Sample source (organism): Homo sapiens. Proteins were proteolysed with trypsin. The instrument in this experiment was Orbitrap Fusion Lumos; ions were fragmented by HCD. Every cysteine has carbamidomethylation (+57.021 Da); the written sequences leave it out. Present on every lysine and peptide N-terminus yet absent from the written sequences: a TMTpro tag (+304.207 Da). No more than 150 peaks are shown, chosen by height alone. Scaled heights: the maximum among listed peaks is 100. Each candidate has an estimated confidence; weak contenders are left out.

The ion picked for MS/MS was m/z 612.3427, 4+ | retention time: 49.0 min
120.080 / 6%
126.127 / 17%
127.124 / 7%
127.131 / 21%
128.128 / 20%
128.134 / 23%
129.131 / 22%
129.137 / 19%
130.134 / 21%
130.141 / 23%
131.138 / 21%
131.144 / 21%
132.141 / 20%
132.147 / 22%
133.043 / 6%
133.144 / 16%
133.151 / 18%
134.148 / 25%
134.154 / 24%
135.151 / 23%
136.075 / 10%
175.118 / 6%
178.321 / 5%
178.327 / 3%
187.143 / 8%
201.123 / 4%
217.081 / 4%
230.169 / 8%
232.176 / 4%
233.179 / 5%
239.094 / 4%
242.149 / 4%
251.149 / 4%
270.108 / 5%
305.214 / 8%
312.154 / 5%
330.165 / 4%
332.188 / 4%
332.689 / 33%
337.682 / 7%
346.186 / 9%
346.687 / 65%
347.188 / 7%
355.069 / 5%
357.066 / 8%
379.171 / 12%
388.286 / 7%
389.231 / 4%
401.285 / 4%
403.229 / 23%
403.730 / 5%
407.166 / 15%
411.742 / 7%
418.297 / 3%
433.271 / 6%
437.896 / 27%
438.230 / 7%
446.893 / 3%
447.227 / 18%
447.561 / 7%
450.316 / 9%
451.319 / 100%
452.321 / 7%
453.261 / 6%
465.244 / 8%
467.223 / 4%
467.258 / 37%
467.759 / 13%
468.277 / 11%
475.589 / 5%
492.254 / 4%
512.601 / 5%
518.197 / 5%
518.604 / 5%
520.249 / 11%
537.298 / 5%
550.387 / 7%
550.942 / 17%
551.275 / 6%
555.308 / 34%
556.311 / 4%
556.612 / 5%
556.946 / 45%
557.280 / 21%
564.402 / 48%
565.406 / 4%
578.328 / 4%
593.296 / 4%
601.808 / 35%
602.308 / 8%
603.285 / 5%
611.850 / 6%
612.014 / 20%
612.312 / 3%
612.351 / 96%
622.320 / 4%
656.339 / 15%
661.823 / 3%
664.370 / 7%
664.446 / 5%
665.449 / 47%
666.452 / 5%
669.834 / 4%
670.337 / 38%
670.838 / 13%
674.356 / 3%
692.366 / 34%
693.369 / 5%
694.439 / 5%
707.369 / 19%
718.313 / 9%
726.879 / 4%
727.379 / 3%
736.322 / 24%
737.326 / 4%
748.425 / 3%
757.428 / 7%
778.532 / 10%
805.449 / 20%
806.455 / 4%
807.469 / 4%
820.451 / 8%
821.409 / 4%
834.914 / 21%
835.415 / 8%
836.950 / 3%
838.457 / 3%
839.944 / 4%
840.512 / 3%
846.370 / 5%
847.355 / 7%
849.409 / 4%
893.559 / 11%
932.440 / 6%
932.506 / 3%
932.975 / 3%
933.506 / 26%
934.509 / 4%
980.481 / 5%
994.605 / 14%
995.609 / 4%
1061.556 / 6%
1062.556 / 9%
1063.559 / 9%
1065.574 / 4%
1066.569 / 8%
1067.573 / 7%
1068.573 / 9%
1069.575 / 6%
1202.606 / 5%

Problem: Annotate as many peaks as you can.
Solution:
451.319 y1
346.687 b3^2
564.402 y2
665.449 y3
556.946 b12^3
670.337 b9^2
467.258 b5^2
601.808 b8^2
692.366 b3
555.308 b2
933.506 b5
134.148 reporter ion
134.154 reporter ion
130.141 reporter ion
135.151 reporter ion
403.229 b4^2
128.134 reporter ion
129.131 reporter ion
132.147 reporter ion
127.131 reporter ion
557.280 b12^3 isotope
131.144 reporter ion
131.138 reporter ion
130.134 reporter ion
834.914 b12^2
128.128 reporter ion
132.141 reporter ion
805.449 b4
129.137 reporter ion
133.151 reporter ion
447.227 b9^3
126.127 reporter ion
133.144 reporter ion
407.166 int(PGDH)
994.605 y6
467.759 b5^2 isotope
670.838 b9^2 isotope
893.559 y5
520.249 int(PGDHL)
468.277 b1
136.075 immonium Y
778.532 y4
305.214 intact tag
835.415 b12^2 isotope
602.308 b8^2 isotope
447.561 b9^3 isotope
127.124 reporter ion
757.428 y11^2
664.370 a3
347.188 b3^2 isotope
452.321 y1 isotope
337.682 b3-H2O^2
537.298 b2-H2O
270.108 int(PGD)
693.369 b3 isotope
1202.606 b8
666.452 y3 isotope
518.604 b11^3
312.154 int(LTD-H2O)
403.730 b4^2 isotope
242.149 int(LQ)
217.081 int(TD)
593.296 b8-NH3^2
251.149 int(HL)
726.879 b10^2
330.165 int(LTD)
934.509 b5 isotope
806.455 b4 isotope
556.311 b2 isotope
995.609 y6 isotope
467.223 int(DHLT)
565.406 y2 isotope
932.975 b14-H2O^2
727.379 b10^2 isotope
748.425 y11-H2O^2
661.823 b9-NH3^2
674.356 b3-H2O

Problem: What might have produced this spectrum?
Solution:
* YSHLQPGDHLTDITLK (99%)

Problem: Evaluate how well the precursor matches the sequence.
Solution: The calculated m/z comes out at 612.3451, for an error of -3.9 ppm.

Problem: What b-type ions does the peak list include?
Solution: b1, b2, b3, b4, b5, b8, b9, b10, b11 and b12.

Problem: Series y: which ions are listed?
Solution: y1, y2, y3, y4, y5, y6 and y11.

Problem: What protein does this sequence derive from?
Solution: Lysine--tRNA ligase (KARS1, Q15046), residues 112 to 127.